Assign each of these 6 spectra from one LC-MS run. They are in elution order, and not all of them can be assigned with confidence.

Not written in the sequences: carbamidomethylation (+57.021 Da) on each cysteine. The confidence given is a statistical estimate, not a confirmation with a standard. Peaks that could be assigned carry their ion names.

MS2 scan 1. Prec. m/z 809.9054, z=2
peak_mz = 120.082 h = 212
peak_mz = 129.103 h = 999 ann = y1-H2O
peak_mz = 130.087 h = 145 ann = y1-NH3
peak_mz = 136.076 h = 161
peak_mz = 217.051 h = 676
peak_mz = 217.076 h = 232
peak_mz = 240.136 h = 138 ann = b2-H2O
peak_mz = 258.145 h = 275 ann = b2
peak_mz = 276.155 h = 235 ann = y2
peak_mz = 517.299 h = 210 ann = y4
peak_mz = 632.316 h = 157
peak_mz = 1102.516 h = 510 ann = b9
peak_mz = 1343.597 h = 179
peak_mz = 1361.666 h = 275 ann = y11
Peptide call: KEMQDELLDLQEK
Estimated confidence: 0.90

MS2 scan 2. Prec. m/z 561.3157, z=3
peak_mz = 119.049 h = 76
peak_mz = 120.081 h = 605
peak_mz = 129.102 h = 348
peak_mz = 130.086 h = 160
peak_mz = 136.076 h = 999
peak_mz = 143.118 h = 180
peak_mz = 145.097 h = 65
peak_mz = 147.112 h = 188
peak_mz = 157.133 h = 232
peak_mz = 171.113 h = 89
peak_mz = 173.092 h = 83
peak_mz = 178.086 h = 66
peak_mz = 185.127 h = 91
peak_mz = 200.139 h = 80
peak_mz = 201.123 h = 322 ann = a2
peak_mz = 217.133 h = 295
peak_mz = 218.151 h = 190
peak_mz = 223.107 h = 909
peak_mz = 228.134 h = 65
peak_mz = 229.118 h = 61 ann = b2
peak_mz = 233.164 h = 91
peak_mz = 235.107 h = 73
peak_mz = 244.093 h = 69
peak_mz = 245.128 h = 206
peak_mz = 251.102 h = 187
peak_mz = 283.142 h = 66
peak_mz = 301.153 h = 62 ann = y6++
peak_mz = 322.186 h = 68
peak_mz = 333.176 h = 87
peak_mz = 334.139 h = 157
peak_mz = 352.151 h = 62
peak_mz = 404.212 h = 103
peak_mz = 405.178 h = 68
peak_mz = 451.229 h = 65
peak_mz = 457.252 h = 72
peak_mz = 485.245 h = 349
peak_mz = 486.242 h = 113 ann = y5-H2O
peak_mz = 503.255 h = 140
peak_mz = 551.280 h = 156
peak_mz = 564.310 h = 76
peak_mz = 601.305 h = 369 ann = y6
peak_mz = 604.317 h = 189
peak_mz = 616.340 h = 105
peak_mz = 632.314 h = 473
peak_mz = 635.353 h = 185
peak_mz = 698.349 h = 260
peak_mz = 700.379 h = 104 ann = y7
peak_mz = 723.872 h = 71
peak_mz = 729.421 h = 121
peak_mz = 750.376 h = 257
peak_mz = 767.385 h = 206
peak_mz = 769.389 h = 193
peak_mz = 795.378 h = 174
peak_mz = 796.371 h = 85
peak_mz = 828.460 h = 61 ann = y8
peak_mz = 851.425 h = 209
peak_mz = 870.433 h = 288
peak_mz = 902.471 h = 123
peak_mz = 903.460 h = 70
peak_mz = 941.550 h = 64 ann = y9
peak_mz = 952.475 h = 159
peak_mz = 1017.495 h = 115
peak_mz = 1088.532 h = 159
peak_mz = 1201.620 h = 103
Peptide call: DINEVGIIKVPASNGR
Estimated confidence: 0.90
Looks chimeric with: SYTAFFADAK/2 at m/z 560.77, with y1 147.112, y2 218.151, b2 251.102, y3 333.176, b3 352.151, y4 404.212, y5 551.280, y6 698.349, y7 769.389, y8 870.433

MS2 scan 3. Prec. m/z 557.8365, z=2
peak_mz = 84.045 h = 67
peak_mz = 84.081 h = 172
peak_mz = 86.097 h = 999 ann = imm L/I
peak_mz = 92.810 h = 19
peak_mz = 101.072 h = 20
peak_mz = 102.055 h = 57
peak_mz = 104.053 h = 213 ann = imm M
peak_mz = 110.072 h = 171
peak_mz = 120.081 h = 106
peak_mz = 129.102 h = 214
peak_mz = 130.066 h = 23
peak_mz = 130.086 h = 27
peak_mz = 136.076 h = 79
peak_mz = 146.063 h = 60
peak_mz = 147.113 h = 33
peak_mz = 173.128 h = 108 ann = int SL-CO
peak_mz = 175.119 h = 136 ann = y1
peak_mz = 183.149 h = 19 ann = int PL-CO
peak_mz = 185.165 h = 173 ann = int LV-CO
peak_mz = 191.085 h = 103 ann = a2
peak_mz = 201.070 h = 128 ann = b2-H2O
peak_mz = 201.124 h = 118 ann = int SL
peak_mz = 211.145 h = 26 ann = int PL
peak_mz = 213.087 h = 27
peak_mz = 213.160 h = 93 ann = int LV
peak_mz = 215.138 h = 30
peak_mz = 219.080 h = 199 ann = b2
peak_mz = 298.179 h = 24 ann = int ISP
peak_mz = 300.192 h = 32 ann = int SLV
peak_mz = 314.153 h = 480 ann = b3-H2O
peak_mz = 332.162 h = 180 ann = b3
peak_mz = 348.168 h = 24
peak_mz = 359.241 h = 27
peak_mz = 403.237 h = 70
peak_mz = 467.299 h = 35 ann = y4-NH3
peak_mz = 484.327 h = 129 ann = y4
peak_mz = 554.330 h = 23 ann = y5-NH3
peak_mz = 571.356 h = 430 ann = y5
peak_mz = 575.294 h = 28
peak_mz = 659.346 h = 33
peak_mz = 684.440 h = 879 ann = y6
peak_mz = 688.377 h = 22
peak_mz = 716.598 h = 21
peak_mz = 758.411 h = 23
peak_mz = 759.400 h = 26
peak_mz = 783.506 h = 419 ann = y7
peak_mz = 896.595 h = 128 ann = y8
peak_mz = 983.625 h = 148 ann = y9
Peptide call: MSLVISPLVR
Estimated confidence: 0.99

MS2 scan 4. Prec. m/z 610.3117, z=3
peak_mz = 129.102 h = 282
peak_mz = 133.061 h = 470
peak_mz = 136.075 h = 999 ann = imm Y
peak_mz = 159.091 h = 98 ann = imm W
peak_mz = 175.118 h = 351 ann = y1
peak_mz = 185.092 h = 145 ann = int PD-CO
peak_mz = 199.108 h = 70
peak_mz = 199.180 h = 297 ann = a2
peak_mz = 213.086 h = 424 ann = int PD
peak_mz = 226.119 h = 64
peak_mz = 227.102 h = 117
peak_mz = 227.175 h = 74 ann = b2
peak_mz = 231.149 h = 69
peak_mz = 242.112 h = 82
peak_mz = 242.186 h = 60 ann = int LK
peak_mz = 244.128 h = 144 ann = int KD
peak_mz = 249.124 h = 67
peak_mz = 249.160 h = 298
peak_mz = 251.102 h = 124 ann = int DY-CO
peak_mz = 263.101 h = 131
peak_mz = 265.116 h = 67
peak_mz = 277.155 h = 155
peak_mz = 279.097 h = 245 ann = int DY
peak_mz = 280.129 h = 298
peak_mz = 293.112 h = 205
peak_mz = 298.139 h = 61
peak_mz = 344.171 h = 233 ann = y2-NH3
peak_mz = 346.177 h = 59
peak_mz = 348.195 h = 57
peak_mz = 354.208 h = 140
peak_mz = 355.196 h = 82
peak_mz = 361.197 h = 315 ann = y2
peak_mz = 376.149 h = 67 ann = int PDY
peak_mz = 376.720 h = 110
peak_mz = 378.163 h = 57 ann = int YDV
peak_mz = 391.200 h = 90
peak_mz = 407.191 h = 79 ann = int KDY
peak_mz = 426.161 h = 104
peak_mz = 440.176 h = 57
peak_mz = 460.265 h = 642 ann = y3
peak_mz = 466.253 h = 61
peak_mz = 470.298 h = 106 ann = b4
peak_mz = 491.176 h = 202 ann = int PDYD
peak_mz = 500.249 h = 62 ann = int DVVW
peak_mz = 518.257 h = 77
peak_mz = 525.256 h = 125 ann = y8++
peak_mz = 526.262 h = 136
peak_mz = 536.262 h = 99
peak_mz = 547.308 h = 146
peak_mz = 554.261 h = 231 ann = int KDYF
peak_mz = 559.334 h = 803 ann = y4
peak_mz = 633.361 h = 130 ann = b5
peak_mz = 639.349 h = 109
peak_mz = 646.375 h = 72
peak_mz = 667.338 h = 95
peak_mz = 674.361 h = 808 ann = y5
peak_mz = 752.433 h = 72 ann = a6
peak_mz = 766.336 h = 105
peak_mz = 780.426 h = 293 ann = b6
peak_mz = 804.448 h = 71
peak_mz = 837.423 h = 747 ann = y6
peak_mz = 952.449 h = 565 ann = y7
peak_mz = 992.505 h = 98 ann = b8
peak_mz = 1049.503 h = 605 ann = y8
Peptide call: ILKDYFPDYDVVWR
Estimated confidence: 0.99

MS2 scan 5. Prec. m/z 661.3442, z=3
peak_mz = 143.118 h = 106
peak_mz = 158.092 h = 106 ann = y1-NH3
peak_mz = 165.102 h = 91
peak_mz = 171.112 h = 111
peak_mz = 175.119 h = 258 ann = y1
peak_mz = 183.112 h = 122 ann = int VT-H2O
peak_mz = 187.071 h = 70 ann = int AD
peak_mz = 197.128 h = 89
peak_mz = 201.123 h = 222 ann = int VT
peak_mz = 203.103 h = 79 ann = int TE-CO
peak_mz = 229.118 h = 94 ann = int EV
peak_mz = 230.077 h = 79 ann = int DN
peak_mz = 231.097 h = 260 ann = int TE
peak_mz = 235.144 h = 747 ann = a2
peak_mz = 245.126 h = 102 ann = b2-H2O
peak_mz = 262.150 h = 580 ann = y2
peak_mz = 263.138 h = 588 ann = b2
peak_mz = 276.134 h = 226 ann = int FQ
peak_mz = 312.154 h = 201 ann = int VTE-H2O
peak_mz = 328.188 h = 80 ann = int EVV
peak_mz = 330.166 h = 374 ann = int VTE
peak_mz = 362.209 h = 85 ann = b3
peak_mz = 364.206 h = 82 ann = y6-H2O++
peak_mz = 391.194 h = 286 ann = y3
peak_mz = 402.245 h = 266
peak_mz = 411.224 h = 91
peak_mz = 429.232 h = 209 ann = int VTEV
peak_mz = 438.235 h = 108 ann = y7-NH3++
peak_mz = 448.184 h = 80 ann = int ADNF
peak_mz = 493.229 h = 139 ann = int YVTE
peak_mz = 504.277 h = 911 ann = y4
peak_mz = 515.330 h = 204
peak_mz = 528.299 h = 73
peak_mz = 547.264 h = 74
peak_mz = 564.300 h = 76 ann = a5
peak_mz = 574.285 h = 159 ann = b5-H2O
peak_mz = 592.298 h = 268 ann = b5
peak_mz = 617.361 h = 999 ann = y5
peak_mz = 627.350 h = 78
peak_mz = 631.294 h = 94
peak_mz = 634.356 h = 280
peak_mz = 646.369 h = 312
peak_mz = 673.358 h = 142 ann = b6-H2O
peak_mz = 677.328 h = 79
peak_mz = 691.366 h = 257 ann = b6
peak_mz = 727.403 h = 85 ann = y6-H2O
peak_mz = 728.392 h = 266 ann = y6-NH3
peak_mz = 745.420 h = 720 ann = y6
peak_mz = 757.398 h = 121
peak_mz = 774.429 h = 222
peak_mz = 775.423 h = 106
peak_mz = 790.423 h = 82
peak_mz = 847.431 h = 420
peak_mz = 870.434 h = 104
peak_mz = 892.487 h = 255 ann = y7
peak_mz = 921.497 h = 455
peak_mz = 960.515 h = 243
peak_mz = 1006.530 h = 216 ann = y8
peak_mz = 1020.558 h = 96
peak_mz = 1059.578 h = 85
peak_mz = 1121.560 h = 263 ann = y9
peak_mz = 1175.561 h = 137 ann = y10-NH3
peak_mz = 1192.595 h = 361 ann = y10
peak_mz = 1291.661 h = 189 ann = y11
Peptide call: VYVTEVVADNFQILESR
Estimated confidence: 0.99
Looks chimeric with: VAYKGAAADIVFQMLGGIR/3 at m/z 660.70, with b2 171.112, y4 402.245, y5 515.330, y6 646.369, y7 774.429, b9 847.431, y8 921.497, b10 960.515, y9 1020.558, b11 1059.578

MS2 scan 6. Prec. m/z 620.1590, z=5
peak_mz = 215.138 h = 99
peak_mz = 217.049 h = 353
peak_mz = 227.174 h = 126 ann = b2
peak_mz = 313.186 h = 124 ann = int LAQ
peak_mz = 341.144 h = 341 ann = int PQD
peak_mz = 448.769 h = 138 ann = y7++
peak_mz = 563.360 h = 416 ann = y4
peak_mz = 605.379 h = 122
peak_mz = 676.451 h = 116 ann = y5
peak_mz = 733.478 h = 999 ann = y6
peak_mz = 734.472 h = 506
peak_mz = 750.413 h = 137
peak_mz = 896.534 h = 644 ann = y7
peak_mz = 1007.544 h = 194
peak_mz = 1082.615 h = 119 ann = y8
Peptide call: ILAQLPNRDVIKPQDLSLWYGLFLRK
Estimated confidence: 0.60
Also possible: something unlisted - 0.40

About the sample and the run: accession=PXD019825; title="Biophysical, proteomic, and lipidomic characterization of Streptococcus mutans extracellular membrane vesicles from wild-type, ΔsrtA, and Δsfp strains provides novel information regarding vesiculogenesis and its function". Biological source: Streptococcus mutans serotype C. Streptococcus mutans wild type and deletion mutants of sortase A and the 4'-phosphopantetheinyl transferase Sfp were compared. These runs are the proteomes of cytoplasmic membrane preparations from each strain. The design tests how the gene deletions change the membrane proteome. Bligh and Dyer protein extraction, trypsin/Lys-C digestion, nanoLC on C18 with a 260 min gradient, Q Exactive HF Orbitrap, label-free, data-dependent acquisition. Recorded for this sample: material: cytoplasmic membrane; medium: Terleckyj defined medium; genotype: srtA deletion. The digestion used trypsin. MS used: Q Exactive HF.